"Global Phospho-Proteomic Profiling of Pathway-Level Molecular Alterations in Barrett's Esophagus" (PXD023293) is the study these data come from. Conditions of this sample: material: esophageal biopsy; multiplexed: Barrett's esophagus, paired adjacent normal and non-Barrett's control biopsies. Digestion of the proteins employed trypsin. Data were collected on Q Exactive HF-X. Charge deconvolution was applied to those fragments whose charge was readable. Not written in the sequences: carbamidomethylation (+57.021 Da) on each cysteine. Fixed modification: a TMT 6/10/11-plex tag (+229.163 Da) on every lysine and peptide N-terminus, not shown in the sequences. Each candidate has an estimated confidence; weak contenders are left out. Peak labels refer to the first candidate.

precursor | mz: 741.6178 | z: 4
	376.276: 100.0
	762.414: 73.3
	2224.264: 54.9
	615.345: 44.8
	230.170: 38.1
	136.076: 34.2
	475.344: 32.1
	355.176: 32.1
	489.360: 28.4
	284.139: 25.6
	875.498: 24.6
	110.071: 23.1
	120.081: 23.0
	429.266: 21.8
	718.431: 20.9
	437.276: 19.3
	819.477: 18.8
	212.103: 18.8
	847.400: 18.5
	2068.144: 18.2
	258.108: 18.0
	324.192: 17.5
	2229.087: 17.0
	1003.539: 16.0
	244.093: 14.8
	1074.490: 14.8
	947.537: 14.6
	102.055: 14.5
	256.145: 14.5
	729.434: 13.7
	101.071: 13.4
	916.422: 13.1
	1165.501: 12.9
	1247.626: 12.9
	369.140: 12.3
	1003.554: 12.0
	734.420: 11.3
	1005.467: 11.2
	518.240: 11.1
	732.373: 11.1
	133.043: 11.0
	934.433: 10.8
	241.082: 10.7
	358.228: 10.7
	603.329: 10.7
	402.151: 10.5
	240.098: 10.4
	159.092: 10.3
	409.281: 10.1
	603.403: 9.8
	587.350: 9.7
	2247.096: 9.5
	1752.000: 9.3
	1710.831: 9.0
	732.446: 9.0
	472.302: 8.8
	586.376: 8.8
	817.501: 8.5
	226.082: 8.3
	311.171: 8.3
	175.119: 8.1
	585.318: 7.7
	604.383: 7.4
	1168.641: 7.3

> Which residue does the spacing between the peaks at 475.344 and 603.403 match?
A difference of 128.059 is observed; it matches glutamine (Q), residue mass 128.059.

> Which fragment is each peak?
y1 +K at 376.276, y2 +V at 475.344, y3 +Q at 603.403, y4 +D at 718.431, y5 +V at 817.501, y8 +YST at 1168.641, b5 at 603.329, b6 +E at 732.373, b7 +D at 847.400, b8 +S at 934.433, b9 +A at 1005.467, b10 +C at 1165.501, y3-NH3 at 586.376, b5-H2O at 585.318, b8-H2O at 916.422, internal PWA at 355.176, internal PWAY at 518.240, Q immonium at 101.071, E immonium at 102.055, C(cam) immonium at 133.043, Y immonium at 136.076, W immonium at 159.092, whole tag at 230.170

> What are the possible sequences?
SGAGTEDSACIPWAYYSTVDQVK (confidence 99%)